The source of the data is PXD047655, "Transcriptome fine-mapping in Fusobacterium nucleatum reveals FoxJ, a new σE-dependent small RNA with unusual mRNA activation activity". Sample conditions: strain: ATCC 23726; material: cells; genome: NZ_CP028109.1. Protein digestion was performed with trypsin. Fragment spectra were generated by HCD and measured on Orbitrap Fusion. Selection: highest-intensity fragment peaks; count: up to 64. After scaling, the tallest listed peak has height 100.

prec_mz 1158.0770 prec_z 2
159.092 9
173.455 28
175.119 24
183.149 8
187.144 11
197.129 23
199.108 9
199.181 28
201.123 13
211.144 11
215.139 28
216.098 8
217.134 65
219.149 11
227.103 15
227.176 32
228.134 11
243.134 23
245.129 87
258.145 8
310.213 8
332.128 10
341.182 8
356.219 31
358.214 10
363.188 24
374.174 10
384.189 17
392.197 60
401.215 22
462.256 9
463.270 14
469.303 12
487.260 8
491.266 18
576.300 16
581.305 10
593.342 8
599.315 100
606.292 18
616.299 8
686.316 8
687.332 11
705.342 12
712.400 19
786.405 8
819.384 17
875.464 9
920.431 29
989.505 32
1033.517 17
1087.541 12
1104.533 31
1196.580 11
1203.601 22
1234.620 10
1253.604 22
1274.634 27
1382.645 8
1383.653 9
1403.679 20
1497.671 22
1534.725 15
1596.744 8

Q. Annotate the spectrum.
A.
363.19  y3
462.26  y4
576.30  y5
705.34  y6
819.38  y7
920.43  y8
1033.52  y9
1196.58  y10
1253.60  y11
1382.65  y12
1497.67  y13
1596.74  y14
215.14  b2
258.15  y2-H2O
687.33  y6-H2O
197.13  b2-H2O
310.21  b3-H2O
187.14  a2
358.21  int. IPF
392.20  int. PFF
491.27  int. PFFV
606.29  int. PFFVN(deam)
1383.65  y12 isotope

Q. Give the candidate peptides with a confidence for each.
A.
  LTIPFFVN(deam)EGYLTNENVSEK (99%)

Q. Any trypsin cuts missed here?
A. Missed cleavages: none.

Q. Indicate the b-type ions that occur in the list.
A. b2.